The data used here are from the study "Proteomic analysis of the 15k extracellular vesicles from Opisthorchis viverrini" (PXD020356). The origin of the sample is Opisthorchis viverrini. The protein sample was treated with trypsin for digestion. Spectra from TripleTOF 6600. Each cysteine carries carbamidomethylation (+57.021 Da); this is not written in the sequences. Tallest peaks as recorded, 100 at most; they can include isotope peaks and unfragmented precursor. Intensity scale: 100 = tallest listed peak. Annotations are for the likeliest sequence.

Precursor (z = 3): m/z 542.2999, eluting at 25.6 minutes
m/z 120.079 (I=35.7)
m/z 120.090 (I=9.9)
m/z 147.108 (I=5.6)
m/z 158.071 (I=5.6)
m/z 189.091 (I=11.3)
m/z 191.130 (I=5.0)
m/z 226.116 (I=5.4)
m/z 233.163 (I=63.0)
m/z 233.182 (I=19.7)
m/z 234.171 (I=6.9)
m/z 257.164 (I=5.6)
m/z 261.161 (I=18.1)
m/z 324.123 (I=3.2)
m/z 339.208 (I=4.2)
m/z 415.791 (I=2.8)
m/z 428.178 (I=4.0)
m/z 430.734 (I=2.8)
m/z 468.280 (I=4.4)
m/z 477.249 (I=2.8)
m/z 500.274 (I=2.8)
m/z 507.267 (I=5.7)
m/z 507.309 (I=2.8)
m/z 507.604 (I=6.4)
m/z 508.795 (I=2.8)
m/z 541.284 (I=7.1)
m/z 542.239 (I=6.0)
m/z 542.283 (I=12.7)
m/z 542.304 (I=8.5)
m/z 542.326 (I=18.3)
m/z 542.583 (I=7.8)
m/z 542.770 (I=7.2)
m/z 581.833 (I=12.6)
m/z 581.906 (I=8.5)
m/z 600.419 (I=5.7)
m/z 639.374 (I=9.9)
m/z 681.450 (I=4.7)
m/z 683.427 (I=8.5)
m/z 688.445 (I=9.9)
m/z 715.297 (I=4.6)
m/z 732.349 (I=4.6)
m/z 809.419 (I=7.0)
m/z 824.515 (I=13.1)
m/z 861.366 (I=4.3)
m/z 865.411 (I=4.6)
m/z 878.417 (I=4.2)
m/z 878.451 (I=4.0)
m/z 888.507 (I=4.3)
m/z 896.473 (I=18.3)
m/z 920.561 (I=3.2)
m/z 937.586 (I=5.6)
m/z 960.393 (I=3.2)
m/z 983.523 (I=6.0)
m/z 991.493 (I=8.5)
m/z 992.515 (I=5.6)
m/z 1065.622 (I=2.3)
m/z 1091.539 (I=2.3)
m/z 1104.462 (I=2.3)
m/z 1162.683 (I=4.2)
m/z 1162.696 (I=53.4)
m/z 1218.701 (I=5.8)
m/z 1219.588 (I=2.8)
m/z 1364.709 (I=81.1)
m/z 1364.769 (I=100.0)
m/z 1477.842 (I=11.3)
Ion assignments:
600.419,y5
824.515,y7
937.586,y8
1065.622,y9
1162.696,y10
639.374,y11(2+)
1364.769,y12
1477.842,y13
261.161,b2
257.164,y2-H2O
920.561,y8-NH3
233.163,a2
428.178,internal SDPQ
120.079,imm F
Best hit: FISDPQIHSLIVQK
Chance of being right: 90%
Also possible: none
Elemental formula: C75H121N19O21
Calculated mass: 1623.8984 Da
Mass error: -12.6 ppm
Cleavages seen: 8 of 13
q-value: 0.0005
Source protein: Dynein heavy chain, cytoplasmic (X801_01302, A0A1S8X8M4)
Position in protein: 63-76
Order not shown by the fragments: H8-S9, L10-K14